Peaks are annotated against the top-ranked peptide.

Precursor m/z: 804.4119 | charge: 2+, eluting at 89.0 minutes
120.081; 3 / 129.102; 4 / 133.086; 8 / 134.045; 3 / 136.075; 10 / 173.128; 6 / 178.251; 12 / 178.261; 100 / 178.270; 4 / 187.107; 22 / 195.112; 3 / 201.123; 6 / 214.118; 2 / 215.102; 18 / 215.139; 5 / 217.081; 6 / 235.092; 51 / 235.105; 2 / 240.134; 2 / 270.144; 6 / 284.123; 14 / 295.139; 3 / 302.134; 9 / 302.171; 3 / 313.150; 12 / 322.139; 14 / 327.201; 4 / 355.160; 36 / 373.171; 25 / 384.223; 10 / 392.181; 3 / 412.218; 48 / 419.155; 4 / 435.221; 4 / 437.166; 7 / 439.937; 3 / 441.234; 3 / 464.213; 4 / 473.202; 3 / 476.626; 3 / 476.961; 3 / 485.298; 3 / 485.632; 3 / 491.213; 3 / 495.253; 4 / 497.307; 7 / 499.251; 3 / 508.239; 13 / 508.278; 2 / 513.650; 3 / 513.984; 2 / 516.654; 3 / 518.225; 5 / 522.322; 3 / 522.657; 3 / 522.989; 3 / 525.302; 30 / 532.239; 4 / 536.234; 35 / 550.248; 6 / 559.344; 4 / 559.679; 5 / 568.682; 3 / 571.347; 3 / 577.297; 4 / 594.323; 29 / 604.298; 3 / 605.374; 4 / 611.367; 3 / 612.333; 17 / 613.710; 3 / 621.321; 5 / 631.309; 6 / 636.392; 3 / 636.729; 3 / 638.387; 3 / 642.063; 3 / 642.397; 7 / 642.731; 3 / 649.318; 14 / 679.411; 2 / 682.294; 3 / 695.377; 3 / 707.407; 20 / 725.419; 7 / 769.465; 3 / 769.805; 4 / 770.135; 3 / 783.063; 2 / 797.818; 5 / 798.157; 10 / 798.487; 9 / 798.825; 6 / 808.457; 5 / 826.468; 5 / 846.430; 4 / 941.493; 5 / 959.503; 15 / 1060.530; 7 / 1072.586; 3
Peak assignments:
y(1)+ +D: 134.045
y(2)+ +T: 235.092
y(9)+: 959.503
y(10)+ +I: 1072.586
b(2)+ +DV: 215.102
b(3)+ +S: 302.134
b(4)+ +A: 373.171
b(5)+ +Y: 536.234
b(6)+ +I: 649.318
b(10)+: 1060.530
y(2)-H2O+: 217.081
y(9)-H2O+: 941.493
b(3)-H2O+: 284.123
b(4)-H2O+: 355.160
b(5)-H2O+: 518.225
b(6)-H2O+: 631.309
a(2)+: 187.107
a(5)+: 508.239
a(6)+: 621.321
internal PTN-H2O: 295.139
internal SIT: 302.171
internal PTN: 313.150
internal SAY: 322.139
internal NVI: 327.201
internal PTNV: 412.218
internal SAYI: 435.221
internal PTNVI: 525.302
internal PTNVIS: 612.333
imm. Y: 136.075
Plausible peptides: {"DVSAYIPTNVISITD": 0.99}
Elemental formula: C71H114N16O26
Theoretical neutral mass: 1606.8090 Da
Matched intensity: 50%
Bond coverage: 8 of 14
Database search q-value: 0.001
Observed mass: 1606.809 Da

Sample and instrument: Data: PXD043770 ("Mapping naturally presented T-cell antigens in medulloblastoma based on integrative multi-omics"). The sample was sourced from Homo sapiens. Conditions of this sample: material: brain tumor tissue; clinical group: medulloblastoma; extract: HLA class II immunoprecipitation (Tü39 and L243). Take into account that no protease digestion was applied to these peptides. Fragmentation by HCD; spectra measured on Orbitrap Fusion Lumos.